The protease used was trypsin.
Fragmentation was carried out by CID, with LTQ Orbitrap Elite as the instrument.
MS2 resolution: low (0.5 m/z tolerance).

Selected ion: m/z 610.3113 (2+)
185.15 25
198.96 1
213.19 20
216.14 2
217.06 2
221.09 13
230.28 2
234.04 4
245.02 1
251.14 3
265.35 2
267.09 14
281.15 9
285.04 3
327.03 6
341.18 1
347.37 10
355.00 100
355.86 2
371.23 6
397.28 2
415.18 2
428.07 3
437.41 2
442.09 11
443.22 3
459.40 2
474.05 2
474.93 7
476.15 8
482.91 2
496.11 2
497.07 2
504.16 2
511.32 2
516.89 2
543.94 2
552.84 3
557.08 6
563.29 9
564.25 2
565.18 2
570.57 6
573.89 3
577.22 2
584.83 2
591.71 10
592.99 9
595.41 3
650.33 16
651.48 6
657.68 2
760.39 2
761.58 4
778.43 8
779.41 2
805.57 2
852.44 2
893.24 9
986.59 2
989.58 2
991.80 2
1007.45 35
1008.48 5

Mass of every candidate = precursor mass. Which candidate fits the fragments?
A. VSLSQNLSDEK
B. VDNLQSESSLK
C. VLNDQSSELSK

C. Count the b and y ions that match: 2 for A, 7 for B and 15 for C.

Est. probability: 99%
Identified fragments: 185.15 a2, 213.19 b2, 234.04 y2, 327.03 b3, 347.37 y3, 442.09 b4, 443.22 b4+i, 476.15 y4, 504.16 y9^2, 563.29 y5, 564.25 y5+i, 650.33 y6, 651.48 y6+i, 778.43 y7, 779.41 y7+i, 893.24 y8, 1007.45 y9, 1008.48 y9+i